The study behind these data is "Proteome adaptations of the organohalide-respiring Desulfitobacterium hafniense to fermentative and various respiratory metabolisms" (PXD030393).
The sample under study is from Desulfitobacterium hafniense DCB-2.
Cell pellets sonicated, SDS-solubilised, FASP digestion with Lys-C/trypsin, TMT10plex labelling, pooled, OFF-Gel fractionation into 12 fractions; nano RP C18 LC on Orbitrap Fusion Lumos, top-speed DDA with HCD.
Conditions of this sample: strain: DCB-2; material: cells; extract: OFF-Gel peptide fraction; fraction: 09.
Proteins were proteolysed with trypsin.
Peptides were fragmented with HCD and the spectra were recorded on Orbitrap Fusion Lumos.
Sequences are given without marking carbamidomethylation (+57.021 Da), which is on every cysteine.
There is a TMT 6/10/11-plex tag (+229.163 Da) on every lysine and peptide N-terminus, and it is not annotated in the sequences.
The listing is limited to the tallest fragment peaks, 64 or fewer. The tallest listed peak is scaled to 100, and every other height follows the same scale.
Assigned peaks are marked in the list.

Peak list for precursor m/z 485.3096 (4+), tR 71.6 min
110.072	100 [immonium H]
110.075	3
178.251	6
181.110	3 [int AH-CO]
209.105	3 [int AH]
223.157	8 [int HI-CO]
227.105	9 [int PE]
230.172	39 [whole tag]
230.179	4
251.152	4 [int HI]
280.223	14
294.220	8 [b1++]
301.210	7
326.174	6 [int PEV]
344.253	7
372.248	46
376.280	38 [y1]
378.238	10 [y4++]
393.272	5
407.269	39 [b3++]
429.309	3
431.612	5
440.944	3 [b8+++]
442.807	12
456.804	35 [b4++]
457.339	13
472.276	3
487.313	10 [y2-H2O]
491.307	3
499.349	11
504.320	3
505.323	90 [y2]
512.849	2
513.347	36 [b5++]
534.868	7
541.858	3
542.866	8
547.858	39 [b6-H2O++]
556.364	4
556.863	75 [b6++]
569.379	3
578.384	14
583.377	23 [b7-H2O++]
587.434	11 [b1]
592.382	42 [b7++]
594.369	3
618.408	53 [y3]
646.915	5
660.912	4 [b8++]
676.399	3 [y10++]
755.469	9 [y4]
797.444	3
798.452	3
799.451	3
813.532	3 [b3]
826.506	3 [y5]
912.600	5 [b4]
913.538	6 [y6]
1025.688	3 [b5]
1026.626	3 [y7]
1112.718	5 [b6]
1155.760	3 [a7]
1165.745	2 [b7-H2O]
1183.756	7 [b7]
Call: KPEVISAHIEK [99%]
Modifications: only the fixed ones | Theoretical neutral mass: 1937.1918 Da | Error: +9.0 ppm | Cleavages seen: 9 of 10 | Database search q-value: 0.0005 | Protein: histidine kinase (Dhaf_0040, B8FY04) | Residues: 46-56 | Taxon: Desulfitobacterium hafniense | Observed mass: 1937.209 Da | Order not fixed by the main ion series: P2-E3